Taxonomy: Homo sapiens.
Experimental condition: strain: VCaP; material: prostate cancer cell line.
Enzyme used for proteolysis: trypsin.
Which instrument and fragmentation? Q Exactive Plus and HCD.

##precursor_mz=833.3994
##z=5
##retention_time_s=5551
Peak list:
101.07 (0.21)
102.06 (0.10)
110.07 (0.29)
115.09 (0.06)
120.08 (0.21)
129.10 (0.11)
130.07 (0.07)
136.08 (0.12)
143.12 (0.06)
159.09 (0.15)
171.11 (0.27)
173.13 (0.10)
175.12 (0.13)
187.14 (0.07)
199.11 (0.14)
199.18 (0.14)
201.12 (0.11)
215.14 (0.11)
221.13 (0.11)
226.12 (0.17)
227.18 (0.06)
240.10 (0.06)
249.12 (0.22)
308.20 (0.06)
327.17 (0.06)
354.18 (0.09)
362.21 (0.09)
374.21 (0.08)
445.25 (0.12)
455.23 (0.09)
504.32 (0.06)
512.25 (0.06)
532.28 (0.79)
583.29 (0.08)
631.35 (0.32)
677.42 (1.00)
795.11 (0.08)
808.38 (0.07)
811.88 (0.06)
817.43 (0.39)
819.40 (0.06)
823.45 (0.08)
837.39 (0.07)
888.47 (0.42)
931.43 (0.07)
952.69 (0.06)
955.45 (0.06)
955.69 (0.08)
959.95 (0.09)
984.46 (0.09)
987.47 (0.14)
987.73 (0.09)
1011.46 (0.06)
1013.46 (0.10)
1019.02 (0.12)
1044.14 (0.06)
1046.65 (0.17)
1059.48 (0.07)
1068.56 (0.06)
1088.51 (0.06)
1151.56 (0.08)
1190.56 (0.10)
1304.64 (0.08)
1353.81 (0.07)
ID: TPQQGAQTSLHCALTEGLEILSGNHFSDCHVAWVSAQAR
ID confidence: highly likely, 90%
Theoretical neutral mass: 4161.9749 Da
Error: -3.4 ppm
Intensity explained: 56%
Protein match: Retinol dehydrogenase 11 (RDH11, Q8TC12)
Order not shown by the fragments: T1-P2, T8-H30, Q37-A38
Peak assignments: 175.12 y1 | 374.21 y3 | 445.25 y4 | 532.28 y5 | 631.35 y6 | 817.43 y7 | 888.47 y8 | 1151.56 y32³⁺ | 199.11 b2 | 327.17 b3 | 455.23 b4 | 512.25 b5 | 583.29 b6 | 1059.48 b30³⁺ | 1304.64 y24-H2O²⁺ | 171.11 a2 | 173.13 SL-CO internal | 187.14 LT-CO internal | 199.18 IL-CO internal | 201.12 SL internal | 215.14 LT internal | 226.12 PQ internal | 227.18 IL internal | 354.18 PQQ internal | 101.07 imm. Q | 102.06 imm. E | 110.07 imm. H | 120.08 imm. F | 159.09 imm. W